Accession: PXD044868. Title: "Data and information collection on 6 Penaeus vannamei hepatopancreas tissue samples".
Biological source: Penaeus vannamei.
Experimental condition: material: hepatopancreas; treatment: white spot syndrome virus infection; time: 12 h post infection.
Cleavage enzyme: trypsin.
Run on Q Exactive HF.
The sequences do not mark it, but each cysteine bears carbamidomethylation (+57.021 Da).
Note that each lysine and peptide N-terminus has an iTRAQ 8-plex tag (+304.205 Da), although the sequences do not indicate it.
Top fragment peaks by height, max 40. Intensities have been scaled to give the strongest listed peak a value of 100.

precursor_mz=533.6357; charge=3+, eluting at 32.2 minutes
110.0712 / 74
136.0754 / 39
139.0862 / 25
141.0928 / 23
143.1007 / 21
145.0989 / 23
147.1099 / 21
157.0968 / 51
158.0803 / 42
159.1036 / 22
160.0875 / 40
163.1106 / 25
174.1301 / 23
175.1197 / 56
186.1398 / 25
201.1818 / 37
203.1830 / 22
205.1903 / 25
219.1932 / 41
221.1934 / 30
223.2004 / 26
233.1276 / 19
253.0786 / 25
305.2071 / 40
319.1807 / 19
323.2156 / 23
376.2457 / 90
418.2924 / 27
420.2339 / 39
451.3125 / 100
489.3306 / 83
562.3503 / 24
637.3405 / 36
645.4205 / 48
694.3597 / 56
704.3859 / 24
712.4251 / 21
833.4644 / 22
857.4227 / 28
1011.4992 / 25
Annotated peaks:
- b(1), 376.2457
- b(2), 489.3306
- imm. H, 110.0712
- y(6), 694.3597
- y(1), 175.1197
- b(4), 645.4205
- imm. Y, 136.0754
- y(5), 637.3405
- y(7), 857.4227
- y(9), 1011.4992
Peptide candidates:
* ALVGPYGPHVER (secure)
Error: -1.9 ppm; Cleavages seen: 8 of 11; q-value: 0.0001; From protein: Putative nose resistant to fluoxetine protein 6-like (C7M84_001384, A0A3R7MDS0); Residues: 149-160; Protein's organism: Penaeus vannamei; Specificity: one end was not made by the enzyme; Residues whose order the peaks leave open: P8-E11